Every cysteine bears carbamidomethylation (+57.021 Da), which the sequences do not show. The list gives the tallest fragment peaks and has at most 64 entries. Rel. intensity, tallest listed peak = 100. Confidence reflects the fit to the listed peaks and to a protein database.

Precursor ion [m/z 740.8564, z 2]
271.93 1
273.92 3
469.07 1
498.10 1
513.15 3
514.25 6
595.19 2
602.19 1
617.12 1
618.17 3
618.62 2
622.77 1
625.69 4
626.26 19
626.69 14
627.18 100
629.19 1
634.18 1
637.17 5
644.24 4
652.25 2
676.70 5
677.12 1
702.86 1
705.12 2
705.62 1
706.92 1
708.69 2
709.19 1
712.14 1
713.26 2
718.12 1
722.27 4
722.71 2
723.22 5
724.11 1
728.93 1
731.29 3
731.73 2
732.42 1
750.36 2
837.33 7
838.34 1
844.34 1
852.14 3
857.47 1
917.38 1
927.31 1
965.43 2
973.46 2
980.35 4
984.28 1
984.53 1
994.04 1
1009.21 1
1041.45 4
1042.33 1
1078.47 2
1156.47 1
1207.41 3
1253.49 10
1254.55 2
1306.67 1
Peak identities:
m/z 627.18: y11^2
m/z 626.26: b7-H2O
m/z 1253.49: y11
m/z 837.33: y7
m/z 637.17: y5
m/z 676.70: y12^2
m/z 644.24: b7
m/z 1041.45: y9
m/z 618.17: y11-H2O^2
m/z 731.29: b8
m/z 1207.41: b12
m/z 731.73: precursor-H2O^2
m/z 1254.55: y11 13C
m/z 838.34: y7 13C
m/z 1042.33: y9 13C
Best match: AGVPDGFSITM(ox)DVR (confidence 99%)
Mods: oxidation on M11
Formula: C63H101N17O22S
Monoisotopic mass: 1479.7028 Da
Matched intensity: 63%
Backbone bonds with an ion: 7 of 13
Measured neutral mass: 1479.698 Da

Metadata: Organism(s): Rhizobium cf. leguminosarum. The sample: material: whole cell lysate; treatment: sulfoquinovose. Cleaved with trypsin. How were the spectra acquired? On LTQ Orbitrap Elite, using CID. Fragment masses are of low resolution, good to about 0.5 m/z.